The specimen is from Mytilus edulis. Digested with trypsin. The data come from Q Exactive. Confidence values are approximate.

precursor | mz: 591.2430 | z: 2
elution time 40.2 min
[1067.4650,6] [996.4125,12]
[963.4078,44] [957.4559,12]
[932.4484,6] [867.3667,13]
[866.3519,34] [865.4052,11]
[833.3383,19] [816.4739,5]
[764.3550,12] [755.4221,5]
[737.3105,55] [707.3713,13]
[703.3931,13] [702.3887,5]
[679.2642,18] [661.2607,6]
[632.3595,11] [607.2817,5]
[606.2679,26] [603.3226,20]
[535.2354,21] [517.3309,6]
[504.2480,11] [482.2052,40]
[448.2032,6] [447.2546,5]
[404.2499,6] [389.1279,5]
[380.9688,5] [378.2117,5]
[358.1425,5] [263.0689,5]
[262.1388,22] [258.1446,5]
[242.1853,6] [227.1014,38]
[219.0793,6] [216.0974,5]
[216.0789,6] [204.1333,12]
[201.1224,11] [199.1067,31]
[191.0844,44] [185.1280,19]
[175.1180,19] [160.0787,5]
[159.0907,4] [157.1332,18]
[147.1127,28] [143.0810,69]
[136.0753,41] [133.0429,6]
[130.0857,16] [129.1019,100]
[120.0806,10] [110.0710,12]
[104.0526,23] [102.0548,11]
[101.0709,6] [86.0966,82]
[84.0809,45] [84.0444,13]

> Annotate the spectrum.
y1 +K (147.1127); y2 +D (262.1388); y4 +GE (448.2032); y5 +S (535.2354); y6 +A (606.2679); y7 +M (737.3105); y8 +E (866.3519); y9 +P (963.4078); y9++ (482.2052); b2 +SM (219.0793); y1-H2O (129.1019); y1-NH3 (130.0857); a2 (191.0844); int(ASG) (216.0974); int(MPE) (358.1425); int(SGED) (389.1279); E-H2O immonium (84.0444); K-NH3 immonium (84.0809); E immonium (102.0548); M immonium (104.0526)

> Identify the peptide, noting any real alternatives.
SMPEMASGEDK
How sure: confident
Could also be: none

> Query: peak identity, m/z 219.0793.
Assignment for m/z 219.0793: b2, i.e. the first 2 residues (SM), charge 1+.

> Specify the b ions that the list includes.
b2.

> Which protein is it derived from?
PPM1B (MEDL_4561, A0A8S3Q2U8), residues 121 to 131; the same sequence is also encoded elsewhere (other genes: 1).